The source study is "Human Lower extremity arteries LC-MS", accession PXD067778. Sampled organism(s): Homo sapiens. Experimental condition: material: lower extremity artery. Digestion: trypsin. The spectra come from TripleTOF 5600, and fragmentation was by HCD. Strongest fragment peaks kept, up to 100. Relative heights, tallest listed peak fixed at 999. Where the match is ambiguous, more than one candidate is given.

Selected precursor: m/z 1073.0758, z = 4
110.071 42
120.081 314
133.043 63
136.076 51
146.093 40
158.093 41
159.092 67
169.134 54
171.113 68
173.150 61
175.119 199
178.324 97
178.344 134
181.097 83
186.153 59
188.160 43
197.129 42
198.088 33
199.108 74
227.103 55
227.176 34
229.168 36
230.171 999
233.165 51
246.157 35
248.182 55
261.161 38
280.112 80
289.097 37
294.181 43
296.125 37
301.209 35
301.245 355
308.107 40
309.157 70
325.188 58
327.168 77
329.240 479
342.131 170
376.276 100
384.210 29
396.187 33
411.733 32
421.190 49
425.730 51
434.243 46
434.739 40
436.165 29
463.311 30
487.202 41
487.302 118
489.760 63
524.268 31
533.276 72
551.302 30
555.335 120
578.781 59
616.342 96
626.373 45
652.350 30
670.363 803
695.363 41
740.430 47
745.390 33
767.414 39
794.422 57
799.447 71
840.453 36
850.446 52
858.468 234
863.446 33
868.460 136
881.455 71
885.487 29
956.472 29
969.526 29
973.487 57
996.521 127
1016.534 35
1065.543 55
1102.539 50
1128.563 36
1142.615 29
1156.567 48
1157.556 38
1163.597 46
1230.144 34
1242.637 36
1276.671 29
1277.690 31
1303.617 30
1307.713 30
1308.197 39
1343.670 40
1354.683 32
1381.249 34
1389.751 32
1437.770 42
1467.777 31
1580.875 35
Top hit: [+229.1629]-VPEDPTQC[+57.0215]FLLFANQTEK[+229.1629]DIILREDLEELQAR - confident
PTMs: a TMT 6/10/11-plex tag on the N-terminus, carbamidomethylation on C8 and a TMT 6/10/11-plex tag on K18
Precursor mass error: +6.7 ppm
Bonds covered: 17 of 31
Protein: NADH-cytochrome b5 reductase 1 (CYB5R1, Q9UHQ9)
Assignments: 175.119 y1; 246.157 y2; 487.302 y4; 616.342 y5; 745.390 y6; 858.468 y7; 973.487 y8; 1102.539 y9; 799.447 y13++; 329.240 b1; 555.335 b3; 670.363 b4; 767.414 b5; 868.460 b6; 996.521 b7; 1156.567 b8; 1303.617 b9; 158.093 y1-NH3; 840.453 y7-H2O; 956.472 y8-NH3; 1354.683 y11-NH3; 1467.777 y12-NH3; 1580.875 y13-NH3; 652.350 b4-H2O; 850.446 b6-H2O; 301.245 a1; 1128.563 a8; 171.113 internal PT-CO; 181.097 internal PT-H2O; 199.108 internal PT; 227.103 internal PE; 227.176 internal LL; 233.165 internal FL-CO; 261.161 internal FL; 280.112 internal C[+57.0215]F-CO; 289.097 internal QC[+57.0215]; 308.107 internal C[+57.0215]F; 309.157 internal PTQ-H2O; 327.168 internal PTQ; 342.131 internal PED; 421.190 internal C[+57.0215]FL; 436.165 internal QC[+57.0215]F; 487.202 internal EDLE; 120.081 immonium F; 133.043 immonium C(cam); 230.171 cleaved tag